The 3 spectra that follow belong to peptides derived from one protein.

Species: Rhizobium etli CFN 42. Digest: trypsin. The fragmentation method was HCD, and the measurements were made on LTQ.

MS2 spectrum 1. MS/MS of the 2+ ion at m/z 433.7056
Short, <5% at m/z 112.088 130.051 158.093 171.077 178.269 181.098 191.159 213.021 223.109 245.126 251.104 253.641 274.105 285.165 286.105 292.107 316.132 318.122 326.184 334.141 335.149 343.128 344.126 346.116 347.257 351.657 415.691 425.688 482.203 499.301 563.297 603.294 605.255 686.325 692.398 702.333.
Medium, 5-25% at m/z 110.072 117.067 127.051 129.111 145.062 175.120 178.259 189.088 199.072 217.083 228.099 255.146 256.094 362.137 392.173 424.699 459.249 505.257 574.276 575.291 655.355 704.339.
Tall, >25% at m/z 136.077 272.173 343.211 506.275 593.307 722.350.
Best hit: GSESYAPR - 99%
Peak annotations: 112.09 immonium R-17 | 117.07 a2 | 127.05 b2-18 | 136.08 immonium Y | 145.06 b2 | 158.09 y1-17 | 175.12 y1 | 189.09 internal-SE-28 | 199.07 internal-SE-18 | 217.08 internal-SE | 223.11 internal-SY-28 | 245.13 y4-17^2 | 251.10 internal-SY | 253.64 y4^2 | 255.15 y2-17 | 256.09 b3-18 | 272.17 y2 | 274.11 b3 | 326.18 y3-17 | 343.13 b4-18 | 343.21 y3 | 424.70 parent-18^2 | 506.28 y4 | 575.29 y5-18 | 593.31 y5 | 704.34 y6-18 | 722.35 y6

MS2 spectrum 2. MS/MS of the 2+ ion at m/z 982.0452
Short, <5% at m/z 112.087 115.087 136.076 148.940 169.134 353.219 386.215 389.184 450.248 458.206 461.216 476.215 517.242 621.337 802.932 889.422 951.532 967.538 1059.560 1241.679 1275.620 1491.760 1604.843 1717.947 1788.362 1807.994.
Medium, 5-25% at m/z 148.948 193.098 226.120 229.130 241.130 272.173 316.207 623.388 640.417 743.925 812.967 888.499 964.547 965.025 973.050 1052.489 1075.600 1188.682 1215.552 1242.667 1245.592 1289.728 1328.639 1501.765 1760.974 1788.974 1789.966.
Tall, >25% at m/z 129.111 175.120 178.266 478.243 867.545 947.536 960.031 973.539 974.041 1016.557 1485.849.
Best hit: GYTRPVTLQPQYSLLAR - 99%
Peak annotations: 112.09 immonium R-17 | 136.08 immonium Y | 175.12 y1 | 193.10 a2 | 226.12 internal-QP | 229.13 y2-17 | 389.18 internal-PQY | 450.25 a4 | 461.22 b4-17 | 476.22 internal-PQYS | 478.24 b4 | 517.24 internal-QPQY | 621.34 b11^2 | 802.93 b14^2 | 812.97 y14-17^2 | 888.50 b8 | 947.54 y8 | 973.05 parent-18^2 | 973.54 parent-17^2 | 974.04 parent-17^2 iso1 | 1016.56 b9 | 1075.60 y9 | 1188.68 y10 | 1241.68 b11 | 1289.73 y11 | 1485.85 y13 | 1491.76 b13 | 1604.84 b14 | 1717.95 b15 | 1760.97 a16 | 1788.97 b16 | 1789.97 b16 iso1

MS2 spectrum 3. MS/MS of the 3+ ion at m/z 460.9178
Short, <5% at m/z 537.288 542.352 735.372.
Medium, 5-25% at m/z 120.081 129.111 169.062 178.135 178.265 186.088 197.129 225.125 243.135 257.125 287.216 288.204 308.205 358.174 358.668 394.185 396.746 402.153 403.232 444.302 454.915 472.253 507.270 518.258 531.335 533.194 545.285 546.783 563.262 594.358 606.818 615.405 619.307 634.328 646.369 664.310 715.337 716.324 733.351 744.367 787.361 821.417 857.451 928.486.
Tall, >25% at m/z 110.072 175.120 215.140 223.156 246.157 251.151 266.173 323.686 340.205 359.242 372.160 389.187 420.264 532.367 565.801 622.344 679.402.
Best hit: HLGQALDDSLRR - 99%
Peak annotations: 110.07 immonium H | 175.12 y1 | 223.16 a2 | 251.15 b2 | 257.13 internal-GQA | 266.17 y4^2 | 323.69 y5^2 | 444.30 y3 | 454.92 parent-18^3 | 472.25 internal-DSLR | 507.27 b5 | 531.34 y4 | 537.29 y9^2 | 565.80 y10^2 | 622.34 y11^2 | 646.37 y5 | 744.37 y6-17 | 857.45 y7-17 | 928.49 y8-17

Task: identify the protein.
Probable oxidoreductase protein (RHE_PE00404, Q2K142).

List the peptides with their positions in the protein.
HLGQALDDSLRR (99-110), GYTRPVTLQPQYSLLAR (170-186), GSESYAPR (237-244).

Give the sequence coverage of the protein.
37 of 343 residues (11%).